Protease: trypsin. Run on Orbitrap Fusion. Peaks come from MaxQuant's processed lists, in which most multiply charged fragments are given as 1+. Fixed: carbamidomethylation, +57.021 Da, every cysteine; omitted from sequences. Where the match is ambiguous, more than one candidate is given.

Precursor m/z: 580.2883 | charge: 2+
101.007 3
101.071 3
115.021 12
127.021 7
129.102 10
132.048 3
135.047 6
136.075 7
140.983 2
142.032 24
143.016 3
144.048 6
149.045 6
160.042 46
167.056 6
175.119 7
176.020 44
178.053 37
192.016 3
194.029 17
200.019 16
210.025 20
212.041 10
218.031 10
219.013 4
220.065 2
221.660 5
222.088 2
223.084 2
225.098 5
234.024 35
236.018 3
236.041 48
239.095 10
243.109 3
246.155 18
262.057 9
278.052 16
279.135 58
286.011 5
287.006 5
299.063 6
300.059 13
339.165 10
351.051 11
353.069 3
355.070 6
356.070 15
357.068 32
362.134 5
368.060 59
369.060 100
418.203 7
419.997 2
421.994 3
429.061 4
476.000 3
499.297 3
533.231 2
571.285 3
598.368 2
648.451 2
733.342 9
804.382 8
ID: QNLASLDGDAR
Estimated probability: 0.90
Alternative assignments: none
Precursor error: -0.7 ppm; Cleavages seen: 7 of 10; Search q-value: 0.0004; Order not shown by the fragments: Q1-N2, S5-L6, G8-D9
Assigned peaks: 101.071 a1 | 175.119 y1 | 225.098 b2-18 | 243.109 b2 | 246.155 y2 | 339.165 b3-17 | 418.203 y4 | 533.231 y5 | 571.285 precursor-18(2+) | 733.342 y7 | 804.382 y8